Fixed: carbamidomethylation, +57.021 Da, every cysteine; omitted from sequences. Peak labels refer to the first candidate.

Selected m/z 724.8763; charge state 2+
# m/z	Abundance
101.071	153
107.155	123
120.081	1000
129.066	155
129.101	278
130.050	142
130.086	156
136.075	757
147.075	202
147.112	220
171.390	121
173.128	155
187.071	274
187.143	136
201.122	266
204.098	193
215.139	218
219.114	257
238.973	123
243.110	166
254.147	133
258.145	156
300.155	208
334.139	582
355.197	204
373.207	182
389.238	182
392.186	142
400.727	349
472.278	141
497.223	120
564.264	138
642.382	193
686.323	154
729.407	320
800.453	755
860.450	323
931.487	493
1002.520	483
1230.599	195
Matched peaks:
120.081,imm. F
129.101,y1-H2O
130.086,y1-NH3
147.112,y1
219.114,b2
300.155,ADL internal
334.139,b3
642.382,y6
729.407,y7
860.450,y8
931.487,y9
1002.520,y10
Rank 1: FADLAAMSPVDAIK (99%)
Modified residues: none
Formula: C65H105N15O20S
Calculated monoisotopic mass: 1447.7381 Da
Precursor mass error: -0.0 ppm
Explained intensity: 43%
Backbone bonds with an ion: 8 of 13

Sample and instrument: Proteolysis was carried out with trypsin. The mass spectrometer used was Q Exactive, with HCD as the fragmentation method.